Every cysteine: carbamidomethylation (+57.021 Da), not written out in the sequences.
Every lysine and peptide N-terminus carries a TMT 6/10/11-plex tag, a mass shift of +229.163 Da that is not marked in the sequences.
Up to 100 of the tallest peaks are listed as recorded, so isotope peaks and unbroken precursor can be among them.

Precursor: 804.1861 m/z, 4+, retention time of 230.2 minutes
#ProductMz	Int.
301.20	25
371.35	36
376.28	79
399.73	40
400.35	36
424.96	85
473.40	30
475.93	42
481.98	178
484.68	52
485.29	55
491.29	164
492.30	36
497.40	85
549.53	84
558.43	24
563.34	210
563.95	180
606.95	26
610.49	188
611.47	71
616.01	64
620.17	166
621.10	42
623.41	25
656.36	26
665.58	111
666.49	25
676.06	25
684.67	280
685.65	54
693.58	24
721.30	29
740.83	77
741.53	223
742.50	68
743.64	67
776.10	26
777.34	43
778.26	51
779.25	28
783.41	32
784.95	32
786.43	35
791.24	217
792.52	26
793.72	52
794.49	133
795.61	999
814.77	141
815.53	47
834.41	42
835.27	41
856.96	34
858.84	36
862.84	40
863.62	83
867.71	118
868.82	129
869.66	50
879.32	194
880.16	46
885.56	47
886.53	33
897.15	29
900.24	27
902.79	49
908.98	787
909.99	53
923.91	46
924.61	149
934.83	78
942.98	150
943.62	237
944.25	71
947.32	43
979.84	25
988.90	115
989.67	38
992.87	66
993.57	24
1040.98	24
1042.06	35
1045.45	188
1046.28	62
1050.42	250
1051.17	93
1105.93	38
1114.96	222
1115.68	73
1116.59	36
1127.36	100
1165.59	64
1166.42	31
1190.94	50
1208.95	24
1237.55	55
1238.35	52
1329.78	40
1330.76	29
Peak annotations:
376.28: y1 +K
491.29: y2 +D
424.96: y3^2 +K
481.98: y4^2 +N
563.34: y5^2 +Y
620.17: y6^2 +I
684.67: y7^2 +E
814.77: y9^2 +FL
879.32: y10^2 +E
942.98: y11^2 +Q
1050.42: y13^2 +DV
1114.96: y14^2 +E
301.20: b1 +A
497.40: b3 +PV
610.49: b4 +I
741.53: b5 +M
885.56: b7 +GS
1115.68: b9 +TE
1329.78: b11 +DV
665.58: b11^2
867.71: b14^2 +QEF
988.90: b16^2 +LE
1045.45: b17^2 +I
492.30: y2 M+1
611.47: b4 M+1
742.50: b5 M+1
886.53: b7 M+1
1116.59: b9 M+1
1330.76: b11 M+1
Peptide matches: {"APVIMGSTEDVQEFLEIYNKDK": "99%"}
Share of listed intensity explained: 39%
Protein: Fructose-1,6-bisphosphatase 1 (Fbp1, P19112)
Species: Rattus norvegicus
Neutral mass: 3212.715 Da
Residues whose order the peaks leave open: P2-V3, G6-S7, D10-V11

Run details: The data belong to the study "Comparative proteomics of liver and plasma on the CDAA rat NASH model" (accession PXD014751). Sample source (organism): Rattus norvegicus. The protease here was trypsin. The fragmentation method was CID, and the measurements were made on Orbitrap Fusion Lumos. Low-resolution MS/MS; allow 0.5 m/z on fragment masses.